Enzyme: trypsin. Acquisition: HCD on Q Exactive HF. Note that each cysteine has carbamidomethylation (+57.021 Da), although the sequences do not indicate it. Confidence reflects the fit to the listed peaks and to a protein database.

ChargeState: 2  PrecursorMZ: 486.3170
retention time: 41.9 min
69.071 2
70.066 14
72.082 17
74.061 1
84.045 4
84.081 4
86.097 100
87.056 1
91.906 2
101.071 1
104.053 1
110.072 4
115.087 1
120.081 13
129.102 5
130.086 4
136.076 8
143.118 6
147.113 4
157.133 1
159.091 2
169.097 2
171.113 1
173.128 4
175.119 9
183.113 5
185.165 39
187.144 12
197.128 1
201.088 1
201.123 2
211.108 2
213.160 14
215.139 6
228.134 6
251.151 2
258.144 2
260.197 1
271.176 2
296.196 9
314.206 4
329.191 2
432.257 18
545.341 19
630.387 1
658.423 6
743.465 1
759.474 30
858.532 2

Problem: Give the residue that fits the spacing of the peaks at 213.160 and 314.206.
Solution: The match is threonine (T): gap 101.046, residue mass 101.048.

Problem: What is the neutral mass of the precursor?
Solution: 970.619 Da = 2 × (m/z − 1.00728).

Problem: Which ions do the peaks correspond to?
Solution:
- 72.082: imm(V)
- 74.061: imm(T)
- 86.097: imm(L/I)
- 143.118: internal LG-CO
- 171.113: internal LG
- 173.128: internal VT-CO
- 175.119: y1
- 183.113: internal VT-H2O
- 185.165: a2
- 187.144: internal TL-CO
- 197.128: internal TL-H2O
- 201.123: internal VT
- 213.160: b2
- 215.139: internal TL
- 258.144: internal LGS
- 271.176: y2-NH3
- 296.196: b3-H2O
- 314.206: b3
- 432.257: y4
- 545.341: y5
- 658.423: y6
- 759.474: y7
- 858.532: y8

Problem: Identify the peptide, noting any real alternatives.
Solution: IVTLLGSLR (confidence 0.99)

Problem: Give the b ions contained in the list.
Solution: b2 and b3.